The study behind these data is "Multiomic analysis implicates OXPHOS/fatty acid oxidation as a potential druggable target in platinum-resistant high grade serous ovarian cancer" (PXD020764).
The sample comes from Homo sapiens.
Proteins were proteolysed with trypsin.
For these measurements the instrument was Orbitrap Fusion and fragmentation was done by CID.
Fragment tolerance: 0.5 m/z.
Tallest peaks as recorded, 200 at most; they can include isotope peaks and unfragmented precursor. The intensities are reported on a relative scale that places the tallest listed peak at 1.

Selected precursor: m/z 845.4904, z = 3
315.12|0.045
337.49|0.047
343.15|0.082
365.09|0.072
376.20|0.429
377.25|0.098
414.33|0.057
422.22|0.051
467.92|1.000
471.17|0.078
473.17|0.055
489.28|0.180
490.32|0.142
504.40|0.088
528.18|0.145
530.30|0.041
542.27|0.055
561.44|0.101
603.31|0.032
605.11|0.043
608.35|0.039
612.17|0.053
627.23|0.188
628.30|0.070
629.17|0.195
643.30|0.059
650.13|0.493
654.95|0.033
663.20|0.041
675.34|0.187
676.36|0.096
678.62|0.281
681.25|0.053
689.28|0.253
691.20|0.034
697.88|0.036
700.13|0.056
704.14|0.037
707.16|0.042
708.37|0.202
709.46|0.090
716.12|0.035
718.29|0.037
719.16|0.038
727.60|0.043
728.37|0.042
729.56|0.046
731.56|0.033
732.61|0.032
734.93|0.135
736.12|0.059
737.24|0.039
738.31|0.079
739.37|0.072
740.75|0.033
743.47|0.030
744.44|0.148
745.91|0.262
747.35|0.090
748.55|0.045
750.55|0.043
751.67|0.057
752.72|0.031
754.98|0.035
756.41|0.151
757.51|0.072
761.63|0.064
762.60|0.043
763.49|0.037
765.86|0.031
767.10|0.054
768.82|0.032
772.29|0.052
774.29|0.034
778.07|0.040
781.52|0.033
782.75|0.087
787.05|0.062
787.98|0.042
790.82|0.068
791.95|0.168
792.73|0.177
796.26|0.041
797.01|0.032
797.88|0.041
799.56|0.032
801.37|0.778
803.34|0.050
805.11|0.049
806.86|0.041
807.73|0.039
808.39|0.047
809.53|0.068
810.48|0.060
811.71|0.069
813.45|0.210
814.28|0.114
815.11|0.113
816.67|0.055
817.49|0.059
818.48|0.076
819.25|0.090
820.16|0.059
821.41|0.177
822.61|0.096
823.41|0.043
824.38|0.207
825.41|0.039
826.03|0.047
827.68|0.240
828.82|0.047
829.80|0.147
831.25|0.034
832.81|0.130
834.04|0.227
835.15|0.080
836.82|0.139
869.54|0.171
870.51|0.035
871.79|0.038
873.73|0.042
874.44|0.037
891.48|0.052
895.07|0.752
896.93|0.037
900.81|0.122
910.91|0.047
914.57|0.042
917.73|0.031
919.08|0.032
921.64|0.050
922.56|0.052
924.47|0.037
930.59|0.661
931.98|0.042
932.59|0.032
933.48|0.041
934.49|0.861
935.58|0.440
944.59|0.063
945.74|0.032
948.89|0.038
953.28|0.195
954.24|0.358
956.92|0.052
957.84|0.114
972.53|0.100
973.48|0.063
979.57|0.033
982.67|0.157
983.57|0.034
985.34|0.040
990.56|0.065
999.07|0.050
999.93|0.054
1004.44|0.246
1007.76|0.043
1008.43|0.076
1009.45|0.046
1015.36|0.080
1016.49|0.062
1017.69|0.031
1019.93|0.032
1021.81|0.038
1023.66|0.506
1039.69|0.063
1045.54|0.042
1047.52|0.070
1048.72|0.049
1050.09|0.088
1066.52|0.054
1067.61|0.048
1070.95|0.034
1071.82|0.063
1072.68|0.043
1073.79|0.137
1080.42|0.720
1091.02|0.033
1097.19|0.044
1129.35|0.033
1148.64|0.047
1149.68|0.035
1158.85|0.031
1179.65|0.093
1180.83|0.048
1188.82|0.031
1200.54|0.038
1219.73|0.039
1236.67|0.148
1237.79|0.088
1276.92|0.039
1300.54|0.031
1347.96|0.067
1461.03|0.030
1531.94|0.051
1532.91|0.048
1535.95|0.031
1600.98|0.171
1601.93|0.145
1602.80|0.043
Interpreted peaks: 376.20 y1 +K[TMT6plex]; 473.17 y2 +P; 530.30 y3 +G; 627.23 y4 +P; 934.49 y7 +PPL; 467.92 y7++; 1047.52 y8 +L; 650.13 y11++ +PPG; 678.62 y12++ +G; 734.93 y13++ +L; 1004.44 y18++; 343.15 b4; 528.18 b6 +NA; 629.17 b7 +T; 1066.52 b11; 1179.65 b12 +L; 1236.67 b13 +G; 744.44 b16++ +PPG; 1600.98 b17 +L; 801.37 b17++; 1080.42 b23++; 708.37 b8-H2O; 821.41 b9-H2O; 791.95 b17-H2O++; 377.25 y1 M+1; 628.30 y4 M+1; 709.46 b8-H2O M+1; 935.58 y7 M+1; 1048.72 y8 M+1; 1180.83 b12 M+1; 1237.79 b13 M+1; 1601.93 b17 M+1
Best hit: [Acetyl]-ATGANATPLGK[Acetyl]LGPPGLPPLPGPK[TMT6plex]
Chance of being right: 0.99
Elemental formula: C114[13C]4H193N28[15N]O32 | Calculated monoisotopic mass: 2533.4471 Da | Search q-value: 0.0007 | Organism: Homo sapiens